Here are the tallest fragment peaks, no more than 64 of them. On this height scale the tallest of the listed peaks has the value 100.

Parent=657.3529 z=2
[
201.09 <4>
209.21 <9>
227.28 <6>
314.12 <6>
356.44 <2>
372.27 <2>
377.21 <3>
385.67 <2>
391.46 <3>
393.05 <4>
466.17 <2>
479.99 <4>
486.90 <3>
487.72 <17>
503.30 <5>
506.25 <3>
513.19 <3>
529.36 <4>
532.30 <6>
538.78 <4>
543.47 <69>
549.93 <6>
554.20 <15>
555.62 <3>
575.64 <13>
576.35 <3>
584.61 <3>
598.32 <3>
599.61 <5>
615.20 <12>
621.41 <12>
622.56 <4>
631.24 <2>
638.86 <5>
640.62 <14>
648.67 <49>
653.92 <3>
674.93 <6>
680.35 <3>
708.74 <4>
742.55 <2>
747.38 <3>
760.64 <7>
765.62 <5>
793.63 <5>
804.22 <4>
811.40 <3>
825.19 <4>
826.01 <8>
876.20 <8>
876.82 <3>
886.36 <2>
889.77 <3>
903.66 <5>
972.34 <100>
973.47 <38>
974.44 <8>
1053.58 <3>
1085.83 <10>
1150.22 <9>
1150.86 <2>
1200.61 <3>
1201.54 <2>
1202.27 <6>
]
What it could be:
1. IDLPDGSILENK (98%)
PTMs: none | Chemical formula: C57H96N14O21 | Calculated monoisotopic mass: 1312.6874 Da | Precursor mass error: +2.9 ppm | Cleavages seen: 6 of 11 | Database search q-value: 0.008 | Species: Serendipita vermifera | Neutral mass: 1312.691 Da | Order not shown by the fragments: P4-D5, G6-I8, L9-E10, N11-K12
Marked peaks: a2 201.09 | a3 314.12 | y9^2 486.90 | y4 503.30 | y10^2 543.47 | b5 554.20 | y5-H2O 598.32 | prec-H2O^2 648.67 | b7-H2O 680.35 | y7-H2O 742.55 | b8 811.40 | y9 972.34 | y9+i 973.47 | b10 1053.58 | y10 1085.83 | y11 1200.61 | y11+i 1201.54

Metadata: The biological material was derived from Serendipita vermifera MAFF 305830. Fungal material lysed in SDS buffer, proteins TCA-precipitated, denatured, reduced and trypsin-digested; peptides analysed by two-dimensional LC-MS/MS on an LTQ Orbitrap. Experimental condition: method: 2D LC-MS/MS, LTQ Orbitrap. Protease: trypsin. Fragments were measured at unit resolution, so match them within 0.5 m/z.